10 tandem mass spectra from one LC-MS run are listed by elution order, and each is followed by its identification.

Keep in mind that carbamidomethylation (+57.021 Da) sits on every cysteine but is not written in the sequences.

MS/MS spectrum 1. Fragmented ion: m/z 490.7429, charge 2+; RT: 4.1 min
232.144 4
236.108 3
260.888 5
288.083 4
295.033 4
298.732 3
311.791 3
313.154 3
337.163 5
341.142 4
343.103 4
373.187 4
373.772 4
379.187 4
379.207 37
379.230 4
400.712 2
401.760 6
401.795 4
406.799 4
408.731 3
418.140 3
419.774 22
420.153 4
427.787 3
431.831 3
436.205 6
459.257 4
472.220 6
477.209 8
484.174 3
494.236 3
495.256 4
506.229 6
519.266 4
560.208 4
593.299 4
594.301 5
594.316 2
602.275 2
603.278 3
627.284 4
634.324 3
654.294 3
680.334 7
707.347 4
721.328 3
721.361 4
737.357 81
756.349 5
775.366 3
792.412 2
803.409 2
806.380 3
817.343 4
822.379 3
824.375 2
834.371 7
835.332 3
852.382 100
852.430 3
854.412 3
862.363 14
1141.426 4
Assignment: KDGSVDFGR
Conf.: confident, 99%
Modifications: none
Calculated monoisotopic mass: 979.4723 Da
Marked peaks: 232.144 y2 | 379.207 y3 | 477.209 y4-NH3 | 494.236 y4 | 593.299 y5 | 602.275 b6 | 680.334 y6 | 737.357 y7 | 834.371 y8-H2O | 852.382 y8

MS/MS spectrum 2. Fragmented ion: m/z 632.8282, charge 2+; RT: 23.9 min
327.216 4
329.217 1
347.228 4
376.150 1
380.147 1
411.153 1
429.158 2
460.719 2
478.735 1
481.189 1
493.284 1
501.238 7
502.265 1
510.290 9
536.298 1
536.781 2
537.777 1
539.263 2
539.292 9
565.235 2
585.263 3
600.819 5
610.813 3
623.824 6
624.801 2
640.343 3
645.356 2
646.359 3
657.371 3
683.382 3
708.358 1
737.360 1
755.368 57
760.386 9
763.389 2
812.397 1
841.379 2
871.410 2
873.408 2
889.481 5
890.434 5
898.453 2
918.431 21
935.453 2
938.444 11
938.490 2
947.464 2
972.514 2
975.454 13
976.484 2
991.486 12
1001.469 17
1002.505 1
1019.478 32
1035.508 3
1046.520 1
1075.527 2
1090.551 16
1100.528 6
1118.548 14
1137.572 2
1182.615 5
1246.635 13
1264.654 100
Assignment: GLRPDTDYTVK
Conf.: confident, 99%
Modifications: none
Calculated monoisotopic mass: 1263.6459 Da
Marked peaks: 327.216 b3 | 329.217 y3-H2O | 347.228 y3 | 380.147 int TDY | 429.158 int PDTD | 460.719 y8-H2O 2+ | 481.189 int TDYT | 501.238 b9-H2O 2+ | 510.290 y4 | 539.263 y9-NH3 2+ | 539.292 b5 | 623.824 p-H2O 2+ | 640.343 b6 | 708.358 y6-H2O | 737.360 b7-H2O | 755.368 b7 | 890.434 a8 | 918.431 b8 | 938.444 y8 | 991.486 a9 | 1001.469 b9-H2O | 1019.478 b9 | 1090.551 a10 | 1100.528 b10-H2O | 1118.548 b10 | 1264.654 p

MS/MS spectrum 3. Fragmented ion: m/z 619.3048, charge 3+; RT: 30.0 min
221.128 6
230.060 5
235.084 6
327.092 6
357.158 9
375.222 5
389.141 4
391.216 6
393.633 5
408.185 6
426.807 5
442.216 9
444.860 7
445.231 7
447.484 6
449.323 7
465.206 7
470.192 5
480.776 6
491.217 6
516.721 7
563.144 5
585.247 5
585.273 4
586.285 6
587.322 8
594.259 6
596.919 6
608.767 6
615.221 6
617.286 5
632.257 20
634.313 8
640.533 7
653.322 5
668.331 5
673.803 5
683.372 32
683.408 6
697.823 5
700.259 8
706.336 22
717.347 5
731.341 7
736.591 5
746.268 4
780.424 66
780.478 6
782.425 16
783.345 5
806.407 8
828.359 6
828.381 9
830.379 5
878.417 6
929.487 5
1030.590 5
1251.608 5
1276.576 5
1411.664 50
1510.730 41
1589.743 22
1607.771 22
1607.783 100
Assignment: TFPVCNNDKPPPNVEK
Conf.: probable, 90%
Modifications: only the fixed ones
Calculated monoisotopic mass: 1854.8934 Da
Source protein: Complement component C7 (c7a, A0A673ZHV4)
Marked peaks: 221.128 a2 | 357.158 int PVC | 375.222 y3 | 585.247 int PVCNN | 683.372 y6 | 697.823 y12-NH3 2+ | 706.336 y12 2+ | 780.424 y7 | 1411.664 y12 | 1510.730 y13 | 1607.783 y14

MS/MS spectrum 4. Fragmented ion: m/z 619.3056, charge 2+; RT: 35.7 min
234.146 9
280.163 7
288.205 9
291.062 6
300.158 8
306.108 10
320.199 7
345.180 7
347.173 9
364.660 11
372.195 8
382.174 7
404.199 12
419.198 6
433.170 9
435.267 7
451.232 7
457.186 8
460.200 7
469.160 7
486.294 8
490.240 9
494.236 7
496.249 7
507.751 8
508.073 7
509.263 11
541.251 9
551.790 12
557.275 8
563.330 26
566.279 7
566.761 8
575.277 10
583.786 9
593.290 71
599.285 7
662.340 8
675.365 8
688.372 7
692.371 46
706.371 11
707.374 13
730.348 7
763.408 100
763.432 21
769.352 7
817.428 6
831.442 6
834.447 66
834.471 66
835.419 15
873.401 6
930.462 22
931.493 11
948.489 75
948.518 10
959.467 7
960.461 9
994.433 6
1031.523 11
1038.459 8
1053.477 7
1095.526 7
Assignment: AAM(ox)NAAEQFIR
Conf.: confident, 99%
Modifications: oxidation on M3
Calculated monoisotopic mass: 1236.5921 Da
Marked peaks: 288.205 y2 | 435.267 y3 | 457.186 b5-H2O | 563.330 y4 | 575.277 y10-NH3 2+ | 583.786 y10 2+ | 692.371 y5 | 763.408 y6 | 817.428 y7-NH3 | 834.447 y7 | 948.489 y8 | 1031.523 y9-CH4SO | 1095.526 y9

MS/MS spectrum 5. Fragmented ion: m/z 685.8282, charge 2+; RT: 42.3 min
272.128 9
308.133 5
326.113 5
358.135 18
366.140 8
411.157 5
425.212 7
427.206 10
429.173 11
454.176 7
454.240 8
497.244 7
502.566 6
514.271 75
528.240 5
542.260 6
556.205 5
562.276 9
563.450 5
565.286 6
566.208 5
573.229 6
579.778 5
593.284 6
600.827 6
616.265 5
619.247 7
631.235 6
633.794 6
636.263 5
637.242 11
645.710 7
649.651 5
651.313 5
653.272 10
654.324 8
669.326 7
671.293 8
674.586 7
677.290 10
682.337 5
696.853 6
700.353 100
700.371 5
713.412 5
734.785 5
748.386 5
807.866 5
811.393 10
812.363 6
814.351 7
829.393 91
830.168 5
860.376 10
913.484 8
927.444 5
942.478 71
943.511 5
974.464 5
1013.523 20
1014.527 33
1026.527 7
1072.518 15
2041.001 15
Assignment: NDQALEWPAGNR
Conf.: probable, 90%
Modifications: none
Calculated monoisotopic mass: 1369.6375 Da
Marked peaks: 358.135 b3 | 411.157 b4-H2O | 429.173 b4 | 497.244 y5-NH3 | 514.271 y5 | 542.260 b5 | 671.293 b6 | 700.353 y6 | 811.393 y7-H2O | 812.363 y7-NH3 | 829.393 y7 | 942.478 y8 | 1013.523 y9

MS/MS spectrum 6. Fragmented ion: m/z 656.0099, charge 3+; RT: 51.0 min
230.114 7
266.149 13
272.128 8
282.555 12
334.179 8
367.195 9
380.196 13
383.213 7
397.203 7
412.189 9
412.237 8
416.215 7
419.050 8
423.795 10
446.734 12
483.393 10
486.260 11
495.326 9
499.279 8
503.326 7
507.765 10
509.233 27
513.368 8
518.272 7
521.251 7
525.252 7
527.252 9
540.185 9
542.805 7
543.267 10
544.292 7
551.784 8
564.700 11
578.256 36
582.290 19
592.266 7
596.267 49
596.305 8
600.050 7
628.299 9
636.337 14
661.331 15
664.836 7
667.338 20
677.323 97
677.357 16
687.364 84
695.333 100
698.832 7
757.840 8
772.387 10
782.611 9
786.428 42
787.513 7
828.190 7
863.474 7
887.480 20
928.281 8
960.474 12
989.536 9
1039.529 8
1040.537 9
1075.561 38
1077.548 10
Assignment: EHLESVPVSTTVTQDVPK
Conf.: probable, 90%
Modifications: none
Calculated monoisotopic mass: 1965.0055 Da
Source protein: Fibronectin (FN1, A0A673Z724)
Marked peaks: 230.114 int TQ | 380.196 b3 | 486.260 y9-NH3 2+ | 509.233 b4 | 578.256 b5-H2O | 596.267 b5 | 636.337 y12 2+ | 667.338 a6 | 677.323 b6-H2O | 677.357 y13-NH3 2+ | 687.364 y6 | 695.333 b6 | 786.428 y7 | 887.480 y8 | 960.474 b9-H2O | 1075.561 y10

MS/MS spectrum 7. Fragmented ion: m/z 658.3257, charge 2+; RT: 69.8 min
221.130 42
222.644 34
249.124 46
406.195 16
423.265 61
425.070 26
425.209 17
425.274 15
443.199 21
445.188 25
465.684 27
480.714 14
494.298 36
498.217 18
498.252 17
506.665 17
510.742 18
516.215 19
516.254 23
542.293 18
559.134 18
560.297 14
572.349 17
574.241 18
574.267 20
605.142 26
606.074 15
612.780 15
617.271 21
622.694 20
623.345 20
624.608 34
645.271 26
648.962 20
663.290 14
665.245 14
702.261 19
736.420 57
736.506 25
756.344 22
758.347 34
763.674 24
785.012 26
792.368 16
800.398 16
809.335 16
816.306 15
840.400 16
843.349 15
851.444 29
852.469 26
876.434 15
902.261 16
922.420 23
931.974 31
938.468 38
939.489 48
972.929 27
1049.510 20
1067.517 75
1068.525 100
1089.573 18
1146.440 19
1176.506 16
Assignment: TFESDLEAIYK
Conf.: confident, 99%
Modifications: none
Calculated monoisotopic mass: 1314.6343 Da
Marked peaks: 221.130 a2 | 249.124 b2 | 423.265 y3 | 445.188 int ESDL | 494.298 y4 | 623.345 y5 | 736.420 y6 | 851.444 y7 | 938.468 y8 | 1049.510 y9-H2O | 1067.517 y9 | 1068.525 y9 iso1

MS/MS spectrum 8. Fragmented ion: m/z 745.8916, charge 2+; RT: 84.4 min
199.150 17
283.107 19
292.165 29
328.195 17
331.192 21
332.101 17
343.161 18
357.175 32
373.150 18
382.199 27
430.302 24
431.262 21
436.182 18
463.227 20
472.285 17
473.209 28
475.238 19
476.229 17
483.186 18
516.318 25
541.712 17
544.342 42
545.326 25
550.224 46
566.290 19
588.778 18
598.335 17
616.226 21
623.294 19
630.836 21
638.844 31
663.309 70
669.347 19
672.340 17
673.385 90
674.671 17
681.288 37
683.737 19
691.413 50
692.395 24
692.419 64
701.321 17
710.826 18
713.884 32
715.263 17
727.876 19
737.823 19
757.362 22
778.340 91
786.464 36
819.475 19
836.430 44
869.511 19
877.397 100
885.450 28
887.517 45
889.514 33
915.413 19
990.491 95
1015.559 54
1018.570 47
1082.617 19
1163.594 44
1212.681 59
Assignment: VDLM(ox)ETLQDLGIK
Conf.: confident, 99%
Modifications: oxidation on M4
Calculated monoisotopic mass: 1489.7698 Da
Source protein: Serpin peptidase inhibitor, clade I (neuroserpin), member 1 (SERPINI1, A0A674DV25)
Marked peaks: 328.195 y6-H2O 2+ | 430.302 y4 | 545.326 y5 | 638.844 y11 2+ | 673.385 y6 | 786.464 y7 | 869.511 y8-H2O | 887.517 y8 | 1163.594 y10 | 1212.681 y11-CH4SO

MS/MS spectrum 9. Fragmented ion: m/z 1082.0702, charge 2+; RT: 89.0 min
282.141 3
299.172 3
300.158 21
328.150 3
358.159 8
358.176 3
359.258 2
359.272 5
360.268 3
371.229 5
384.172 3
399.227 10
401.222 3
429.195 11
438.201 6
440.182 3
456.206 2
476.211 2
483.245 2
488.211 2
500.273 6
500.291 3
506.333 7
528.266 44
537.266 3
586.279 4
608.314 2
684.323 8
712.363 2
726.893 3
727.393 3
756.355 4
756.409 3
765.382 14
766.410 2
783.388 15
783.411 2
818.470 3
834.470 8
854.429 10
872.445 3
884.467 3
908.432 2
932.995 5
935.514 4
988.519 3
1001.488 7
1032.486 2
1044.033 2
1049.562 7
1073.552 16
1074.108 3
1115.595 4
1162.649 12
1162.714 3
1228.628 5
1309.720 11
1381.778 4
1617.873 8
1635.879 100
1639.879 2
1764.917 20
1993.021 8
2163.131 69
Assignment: AVEVEPSAAFLNTNDVFVLK
Conf.: confident, 99%
Modifications: none
Calculated monoisotopic mass: 2162.1259 Da
Marked peaks: 282.141 b3-H2O | 300.158 b3 | 358.159 int EVE | 359.272 y3 | 371.229 a4 | 399.227 b4 | 476.211 int NDVF | 500.273 a5 | 506.333 y4 | 528.266 b5 | 712.363 b7 | 765.382 b8-H2O | 783.388 b8 | 834.470 y7 | 854.429 b9 | 935.514 y8 | 988.519 y18-NH3 2+ | 1001.488 b10 | 1049.562 y9 | 1073.552 p-NH3 2+ | 1162.649 y10 | 1228.628 b12 | 1309.720 y11 | 1617.873 y15-H2O | 1635.879 y15 | 1764.917 y16 | 1993.021 y18 | 2163.131 p

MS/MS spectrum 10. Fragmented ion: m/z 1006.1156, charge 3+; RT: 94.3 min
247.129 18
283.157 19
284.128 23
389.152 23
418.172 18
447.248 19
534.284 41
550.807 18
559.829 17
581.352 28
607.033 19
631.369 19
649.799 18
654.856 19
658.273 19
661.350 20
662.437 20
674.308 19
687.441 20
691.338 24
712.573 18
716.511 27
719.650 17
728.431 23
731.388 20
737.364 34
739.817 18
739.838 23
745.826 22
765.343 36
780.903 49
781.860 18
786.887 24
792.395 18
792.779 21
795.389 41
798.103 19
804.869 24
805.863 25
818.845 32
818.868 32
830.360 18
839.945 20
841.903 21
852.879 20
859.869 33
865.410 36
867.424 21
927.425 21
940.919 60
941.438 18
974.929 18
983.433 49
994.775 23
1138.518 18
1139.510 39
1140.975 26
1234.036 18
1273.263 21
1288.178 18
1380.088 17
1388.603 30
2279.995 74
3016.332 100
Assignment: LETDGTM(ox)HVTLCDFIESWEAMSATQK
Conf.: probable, 90%
Modifications: oxidation on M7
Calculated monoisotopic mass: 3015.3300 Da
Marked peaks: 447.248 y4 | 534.284 y5 | 818.845 b14 2+ | 865.410 y8 | 983.433 b17 2+ | 1138.518 y10 | 1140.975 b19 2+ | 3016.332 p

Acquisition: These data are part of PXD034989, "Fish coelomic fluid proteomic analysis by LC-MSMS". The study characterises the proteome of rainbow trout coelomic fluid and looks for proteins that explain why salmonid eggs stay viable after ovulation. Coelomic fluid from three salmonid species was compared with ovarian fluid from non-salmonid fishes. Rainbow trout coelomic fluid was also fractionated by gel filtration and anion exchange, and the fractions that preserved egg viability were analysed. Digestion enzyme: trypsin. Instrument: timsTOF Pro.